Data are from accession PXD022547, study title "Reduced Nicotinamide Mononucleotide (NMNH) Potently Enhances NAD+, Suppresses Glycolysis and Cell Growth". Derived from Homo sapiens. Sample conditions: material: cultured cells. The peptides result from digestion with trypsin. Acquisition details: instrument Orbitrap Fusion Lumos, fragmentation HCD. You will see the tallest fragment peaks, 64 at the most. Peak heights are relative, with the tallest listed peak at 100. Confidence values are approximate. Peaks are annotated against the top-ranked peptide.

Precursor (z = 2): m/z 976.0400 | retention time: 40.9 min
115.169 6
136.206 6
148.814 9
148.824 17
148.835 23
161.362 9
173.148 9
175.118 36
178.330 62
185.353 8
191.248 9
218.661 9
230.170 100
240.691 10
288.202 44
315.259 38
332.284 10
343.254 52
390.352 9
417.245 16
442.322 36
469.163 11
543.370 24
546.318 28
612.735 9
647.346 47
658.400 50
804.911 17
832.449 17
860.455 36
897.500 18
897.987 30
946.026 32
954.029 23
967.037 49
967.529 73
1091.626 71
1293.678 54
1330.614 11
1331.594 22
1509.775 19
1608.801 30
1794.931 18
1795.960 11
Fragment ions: 175.118 is y1+ +R, 288.202 is y2+ +L, 417.245 is y3+ +E, 647.346 is y5+ +TE, 1091.626 is y7+ +SK(tmt), 546.318 is y7++, 1293.678 is y9+ +SD, 1509.775 is y11+ +TD, 1608.801 is y12+ +V, 804.911 is y12++, 343.254 is b1+ +(tmt)-I, 442.322 is b2+ +V, 543.370 is b3+ +T, 658.400 is b4+ +D, 860.455 is b6+ +SD, 832.449 is b11++, 315.259 is a1+, 967.037 is precursor-H2O++, 967.529 is precursor-NH3++, 230.170 is tag ion
Best candidate: (tmt)-IVTDSDSK(tmt)TEELR, probability 99%
Modifications: a TMT 6/10/11-plex tag on the N-terminus and a TMT 6/10/11-plex tag on K8; Formula: C77[13C]8H145N19[15N]2O30; Bonds covered: 9 of 12; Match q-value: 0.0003; Source protein: STE20-like serine/threonine-protein kinase (SLK, Q9H2G2); Residues: 812-824; Species: Homo sapiens